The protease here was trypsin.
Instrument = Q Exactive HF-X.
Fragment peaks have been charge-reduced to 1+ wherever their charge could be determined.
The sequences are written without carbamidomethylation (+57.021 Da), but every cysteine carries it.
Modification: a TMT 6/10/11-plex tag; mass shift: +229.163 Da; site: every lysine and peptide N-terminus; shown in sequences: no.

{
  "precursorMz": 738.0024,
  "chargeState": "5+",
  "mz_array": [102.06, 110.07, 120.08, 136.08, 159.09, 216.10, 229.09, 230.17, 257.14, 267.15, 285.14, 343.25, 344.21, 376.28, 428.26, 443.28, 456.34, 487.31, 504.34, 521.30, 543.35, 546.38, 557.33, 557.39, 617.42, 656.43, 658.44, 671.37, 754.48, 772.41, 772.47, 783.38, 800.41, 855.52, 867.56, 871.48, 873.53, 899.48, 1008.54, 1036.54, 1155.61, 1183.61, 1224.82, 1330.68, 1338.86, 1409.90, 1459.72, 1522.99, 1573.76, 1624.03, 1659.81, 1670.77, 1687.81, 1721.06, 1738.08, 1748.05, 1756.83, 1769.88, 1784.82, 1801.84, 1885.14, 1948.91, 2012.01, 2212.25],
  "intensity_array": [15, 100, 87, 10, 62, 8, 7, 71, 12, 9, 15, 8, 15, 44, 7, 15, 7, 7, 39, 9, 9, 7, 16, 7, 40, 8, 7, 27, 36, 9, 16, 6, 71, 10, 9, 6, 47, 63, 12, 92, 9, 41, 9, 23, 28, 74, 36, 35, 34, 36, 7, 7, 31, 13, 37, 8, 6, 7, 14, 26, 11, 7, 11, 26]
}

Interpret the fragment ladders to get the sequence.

The neutral mass is 3684.976 Da for the 5+ precursor at m/z 738.0024.

We read the y series from the C-terminus, starting from water plus a proton (19.018):
y1 376.28: +357.26 = K(+229.16)
y2 504.34: +128.06 = Q
y3 617.42: +113.08 = L/I
y4 754.48: +137.06 = H
y5 867.56: +113.08 = L/I
y6 1224.82: +357.26 = K(+229.16)
y7 1338.86: +114.04 = N
y8 1409.90: +71.04 = A
y9 1522.99: +113.09 = L/I
y10 1624.03: +101.04 = T
y11 1738.08: +114.05 = N
y12 1885.14: +147.06 = F
How far from the last y ion to MH+? 1800.84 = an open gap

b-ion series, N-terminus onward, starting at 1.007 (a proton):
b1 344.21: +343.20 = N with the terminal +229.16
b2 443.28: +99.07 = V
b3 557.33: +114.05 = N
b4 671.37: +114.04 = N
b5 800.41: +129.04 = E
b6 899.48: +99.07 = V
b7 1036.54: +137.06 = H
b8 1183.61: +147.07 = F
b9 1330.68: +147.07 = F
b10 1459.72: +129.04 = E
b11 1573.76: +114.04 = N
b12 1687.81: +114.05 = N
b13 1801.84: +114.03 = N
b14 1948.91: +147.07 = F

The peptide comes out as NVNNEVHFFENNNFNTIANKLHLQK, calculated mass 3684.973 Da. Note that the steps do not separate L from I.

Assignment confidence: almost certain
Assignments: 102.06 [imm E], 110.07 [imm H], 120.08 [imm F], 216.10 [internal-NT], 229.09 [internal-NN], 230.17 [tag ion], 257.14 [internal-HF-CO], 285.14 [internal-HF], 344.21 [b1], 376.28 [y1], 443.28 [b2], 487.31 [y2-NH3], 504.34 [y2], 543.35 [internal-ANK], 557.33 [b3], 617.42 [y3], 656.43 [internal-IANK], 671.37 [b4], 754.48 [y4], 772.41 [a5], 783.38 [b5-NH3], 800.41 [b5], 867.56 [y5], 871.48 [a6], 899.48 [b6], 1008.54 [a7], 1036.54 [b7], 1155.61 [a8], 1183.61 [b8], 1224.82 [y6], 1330.68 [b9], 1338.86 [y7], 1409.90 [y8], 1459.72 [b10], 1522.99 [y9], 1573.76 [b11], 1624.03 [y10], 1659.81 [a12], 1670.77 [b12-NH3], 1687.81 [b12], 1721.06 [y11-NH3], 1738.08 [y11], 1784.82 [b13-NH3], 1801.84 [b13], 1885.14 [y12], 1948.91 [b14]